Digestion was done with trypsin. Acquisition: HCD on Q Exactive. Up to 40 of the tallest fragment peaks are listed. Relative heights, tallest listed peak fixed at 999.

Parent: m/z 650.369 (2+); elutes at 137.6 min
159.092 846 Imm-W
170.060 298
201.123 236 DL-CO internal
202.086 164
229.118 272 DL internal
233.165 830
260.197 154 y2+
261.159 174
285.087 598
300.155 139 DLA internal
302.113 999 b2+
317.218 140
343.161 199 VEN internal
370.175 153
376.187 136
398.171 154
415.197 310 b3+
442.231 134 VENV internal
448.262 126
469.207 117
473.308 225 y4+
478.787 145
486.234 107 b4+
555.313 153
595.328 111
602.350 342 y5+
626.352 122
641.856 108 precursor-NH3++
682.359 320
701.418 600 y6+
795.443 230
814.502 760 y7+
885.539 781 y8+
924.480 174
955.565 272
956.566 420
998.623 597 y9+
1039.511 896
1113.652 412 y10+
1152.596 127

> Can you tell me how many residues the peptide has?
The peptide has 11 residues.

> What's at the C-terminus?
Lysine, symbol K.

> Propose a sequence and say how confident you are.
WDLALVENVIK
Chance of being right: 0.99
Further peaks fit a co-eluting peptide: FLDELSFMGIK (2+), giving 261.159 is b2+; 317.218 is y3+; 376.187 is b3+; 448.262 is y4+; 595.328 is y5+; 682.359 is y6+; 795.443 is y7+; 924.480 is y8+; 1039.511 is y9+; 1152.596 is y10+